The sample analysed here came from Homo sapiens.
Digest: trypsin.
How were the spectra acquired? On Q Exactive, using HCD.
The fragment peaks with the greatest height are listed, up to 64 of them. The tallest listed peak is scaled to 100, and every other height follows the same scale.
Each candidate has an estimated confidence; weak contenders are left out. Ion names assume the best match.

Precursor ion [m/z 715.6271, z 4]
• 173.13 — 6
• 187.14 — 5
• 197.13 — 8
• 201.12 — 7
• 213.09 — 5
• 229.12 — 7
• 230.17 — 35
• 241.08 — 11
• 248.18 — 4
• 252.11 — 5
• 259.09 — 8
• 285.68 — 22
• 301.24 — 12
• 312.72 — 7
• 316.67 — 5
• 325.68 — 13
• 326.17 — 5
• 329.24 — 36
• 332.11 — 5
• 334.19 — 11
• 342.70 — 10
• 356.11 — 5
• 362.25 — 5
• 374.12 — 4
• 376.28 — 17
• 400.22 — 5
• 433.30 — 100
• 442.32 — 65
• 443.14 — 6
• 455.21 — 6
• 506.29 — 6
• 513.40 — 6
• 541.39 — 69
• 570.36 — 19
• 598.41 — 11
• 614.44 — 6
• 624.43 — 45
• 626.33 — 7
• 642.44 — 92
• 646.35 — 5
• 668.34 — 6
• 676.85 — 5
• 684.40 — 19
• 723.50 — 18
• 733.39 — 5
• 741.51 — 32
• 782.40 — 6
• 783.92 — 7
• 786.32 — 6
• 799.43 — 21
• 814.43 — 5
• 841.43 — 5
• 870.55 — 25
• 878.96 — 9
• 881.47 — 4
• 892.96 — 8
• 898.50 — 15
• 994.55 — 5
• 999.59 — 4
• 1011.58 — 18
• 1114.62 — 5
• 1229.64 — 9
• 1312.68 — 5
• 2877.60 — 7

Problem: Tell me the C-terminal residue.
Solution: K (lysine).

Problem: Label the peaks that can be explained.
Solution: 173.13 = int VT-CO, 201.12 = int VT, 229.12 = int VE, 230.17 = whole tag, 241.08 = int EE-H2O, 252.11 = int NH, 259.09 = int EE, 285.68 = y3(2+), 301.24 = a1, 329.24 = b1, 332.11 = int DDT, 334.19 = y4-NH3(2+), 342.70 = y4(2+), 356.11 = int EED-H2O, 374.12 = int EED, 376.28 = y1, 400.22 = y5(2+), 433.30 = y2, 442.32 = b2, 506.29 = y7(2+), 513.40 = a3, 541.39 = b3, 570.36 = y3, 614.44 = a4, 624.43 = b4-H2O, 626.33 = y9-H2O(2+), 642.44 = b4, 684.40 = y4, 723.50 = b5-H2O, 741.51 = b5, 782.40 = y5-NH3, 799.43 = y5, 870.55 = b6, 881.47 = y6-NH3, 898.50 = y6, 994.55 = y7-NH3, 999.59 = b7, 1011.58 = y7, 1114.62 = b8, 1229.64 = b9, 1312.68 = b10-H2O

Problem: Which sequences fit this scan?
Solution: (tmt)-VLVTVEEDDTIM(ox)EELVDNHGK(tmt) 90%

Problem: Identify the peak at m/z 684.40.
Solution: At m/z 684.40 the ion is y4, which denotes the last 4 residues (NHGK), charge 1+.

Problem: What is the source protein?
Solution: N-acetylneuraminate-9-phosphate synthase (NANS, Q9NR45), residues 335 to 355.